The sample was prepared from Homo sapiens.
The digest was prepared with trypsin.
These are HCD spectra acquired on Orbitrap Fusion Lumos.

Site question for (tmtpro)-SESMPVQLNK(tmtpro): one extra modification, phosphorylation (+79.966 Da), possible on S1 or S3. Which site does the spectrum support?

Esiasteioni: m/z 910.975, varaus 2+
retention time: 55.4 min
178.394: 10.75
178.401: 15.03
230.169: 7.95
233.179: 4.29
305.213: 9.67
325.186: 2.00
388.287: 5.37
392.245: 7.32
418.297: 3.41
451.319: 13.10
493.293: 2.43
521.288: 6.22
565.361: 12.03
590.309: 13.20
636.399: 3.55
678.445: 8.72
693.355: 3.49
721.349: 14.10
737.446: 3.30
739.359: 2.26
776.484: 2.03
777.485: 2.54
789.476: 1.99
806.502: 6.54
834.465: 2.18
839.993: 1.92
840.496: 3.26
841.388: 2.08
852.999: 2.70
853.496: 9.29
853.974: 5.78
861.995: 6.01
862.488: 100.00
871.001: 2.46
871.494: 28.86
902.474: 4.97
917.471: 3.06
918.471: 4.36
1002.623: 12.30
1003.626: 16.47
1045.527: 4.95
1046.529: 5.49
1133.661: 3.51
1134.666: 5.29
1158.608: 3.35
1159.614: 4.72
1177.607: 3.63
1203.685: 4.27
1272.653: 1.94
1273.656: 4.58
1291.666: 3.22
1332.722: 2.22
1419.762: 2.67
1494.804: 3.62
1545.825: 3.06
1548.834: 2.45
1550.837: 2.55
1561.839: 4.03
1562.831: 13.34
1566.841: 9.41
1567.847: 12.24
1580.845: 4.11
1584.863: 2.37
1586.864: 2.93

Compatible with b1 at 392.245 and b2 at 521.288: S3. Not compatible: S1. S3 is the site: (tmtpro)-SES(ph)MPVQLNK(tmtpro).

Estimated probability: 0.99
Ions assigned: 305.213 is intact tag, 325.186 is internal PVQ, 392.245 is b1, 451.319 is y1, 493.293 is a2, 521.288 is b2, 565.361 is y2, 590.309 is b3-H3PO4, 678.445 is y3, 721.349 is b4-H3PO4, 789.476 is y4-NH3, 806.502 is y4, 861.995 is precursor-H3PO4++, 917.471 is b6-H3PO4, 1002.623 is y6, 1045.527 is b7-H3PO4, 1046.529 is b7-H3PO4 isotope, 1133.661 is y7, 1158.608 is b8-H3PO4, 1159.614 is b8-H3PO4 isotope, 1272.653 is b9-H3PO4